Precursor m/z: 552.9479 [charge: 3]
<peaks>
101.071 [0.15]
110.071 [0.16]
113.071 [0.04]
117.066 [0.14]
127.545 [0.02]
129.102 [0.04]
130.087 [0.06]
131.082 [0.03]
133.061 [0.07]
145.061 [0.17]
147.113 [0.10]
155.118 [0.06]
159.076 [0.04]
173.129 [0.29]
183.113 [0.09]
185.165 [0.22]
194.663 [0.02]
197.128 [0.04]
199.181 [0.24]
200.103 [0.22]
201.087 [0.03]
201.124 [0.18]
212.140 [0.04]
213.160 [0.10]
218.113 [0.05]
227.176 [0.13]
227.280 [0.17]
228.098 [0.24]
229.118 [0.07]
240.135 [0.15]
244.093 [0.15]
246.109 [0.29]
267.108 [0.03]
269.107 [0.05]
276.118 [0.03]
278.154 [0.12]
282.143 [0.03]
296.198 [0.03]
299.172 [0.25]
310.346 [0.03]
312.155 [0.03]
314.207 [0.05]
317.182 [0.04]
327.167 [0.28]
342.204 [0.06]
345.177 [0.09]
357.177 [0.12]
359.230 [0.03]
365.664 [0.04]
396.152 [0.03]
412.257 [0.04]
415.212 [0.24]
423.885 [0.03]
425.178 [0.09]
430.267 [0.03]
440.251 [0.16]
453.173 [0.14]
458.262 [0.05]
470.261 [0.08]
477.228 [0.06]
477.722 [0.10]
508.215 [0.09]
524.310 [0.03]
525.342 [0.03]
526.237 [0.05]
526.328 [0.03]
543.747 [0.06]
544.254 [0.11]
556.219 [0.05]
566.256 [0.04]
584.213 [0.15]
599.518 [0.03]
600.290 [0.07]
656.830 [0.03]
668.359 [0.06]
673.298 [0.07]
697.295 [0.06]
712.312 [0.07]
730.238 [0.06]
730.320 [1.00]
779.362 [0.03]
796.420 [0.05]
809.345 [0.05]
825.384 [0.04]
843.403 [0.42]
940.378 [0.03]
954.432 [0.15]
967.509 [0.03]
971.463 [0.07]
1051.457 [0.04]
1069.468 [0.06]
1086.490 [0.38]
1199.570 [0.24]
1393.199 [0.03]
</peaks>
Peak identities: 101.071 [immonium Q], 110.071 [immonium H], 117.066 [a2], 129.102 [y1-H2O], 130.087 [y1-NH3], 131.082 [internal GT-CO], 145.061 [b2], 147.113 [y1], 159.076 [internal GT], 173.129 [internal TV-CO], 183.113 [internal TV-H2O], 185.165 [internal VI-CO], 199.181 [internal IL-CO], 201.124 [internal TV], 213.160 [internal VI], 218.113 [a3], 227.176 [internal IL], 228.098 [b3-H2O], 229.118 [internal LD], 244.093 [internal DQ], 246.109 [b3], 267.108 [internal EH], 269.107 [internal HM], 278.154 [y2], 296.198 [internal TVI-H2O], 299.172 [internal QLG], 314.207 [internal TVI], 317.182 [a4], 327.167 [b4-H2O], 342.204 [internal ILD], 345.177 [b4], 357.177 [internal LDQ], 365.664 [y6++], 396.152 [internal EEH], 415.212 [y3], 430.267 [a5], 440.251 [b5-H2O], 453.173 [internal GEEH], 458.262 [b5], 470.261 [internal ILDQ], 477.228 [y8-H2O++], 477.722 [y8-NH3++], 543.747 [y9++], 544.254 [y4], 600.290 [y10++], 656.830 [y11++], 668.359 [b7-H2O], 673.298 [y5], 712.312 [y6-H2O], 730.320 [y6], 796.420 [b8-H2O], 843.403 [y7], 954.432 [y8-NH3], 967.509 [b10-NH3], 971.463 [y8], 1069.468 [y9-NH3], 1086.490 [y9], 1199.570 [y10]
ID: SGTVILDQLGEEHMK, probability 99%
Chemical formula: C70H117N19O25S
Mass error: +1.8 ppm
Share of listed intensity explained: 80%
Bond coverage: 13 of 14
Measured neutral mass: 1655.822 Da

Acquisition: Proteins were cut into peptides with trypsin. Acquired with HCD fragmentation.